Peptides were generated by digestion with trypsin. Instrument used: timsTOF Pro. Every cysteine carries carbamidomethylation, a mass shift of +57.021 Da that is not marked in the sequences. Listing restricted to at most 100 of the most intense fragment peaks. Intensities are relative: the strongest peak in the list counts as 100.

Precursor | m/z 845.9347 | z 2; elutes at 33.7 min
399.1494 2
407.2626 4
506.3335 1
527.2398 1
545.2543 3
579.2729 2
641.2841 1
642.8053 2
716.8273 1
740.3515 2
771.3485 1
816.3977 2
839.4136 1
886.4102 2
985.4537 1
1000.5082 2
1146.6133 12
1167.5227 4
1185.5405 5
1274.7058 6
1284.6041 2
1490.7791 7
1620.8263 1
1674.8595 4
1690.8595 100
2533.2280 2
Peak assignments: 407.2626 is y(3) +FLK; 506.3335 is y(4) +V; 1146.6133 is y(10); 1274.7058 is y(11) +K; 1490.7791 is y(13) +SE; 545.2543 is b(5); 771.3485 is b(7) +PE; 1185.5405 is b(11); 1284.6041 is b(12) +V; 642.8053 is b(12)++; 399.1494 is b(4)-H2O; 527.2398 is b(5)-H2O; 1167.5227 is b(11)-H2O; 1690.8595 is p; 641.2841 is int. PENSNV
Interpretation: AESEKPENSNVVFLK 0.90
Mass error: -1.5 ppm | Share of listed intensity explained: 88% | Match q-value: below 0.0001 | Source protein: Thioredoxin (txnb, A0A6P6PM87) | Observed mass: 1689.855 Da | Residues whose order the peaks leave open: A1-E2, S3-E4, P6-E7, N8-V11, F13-K15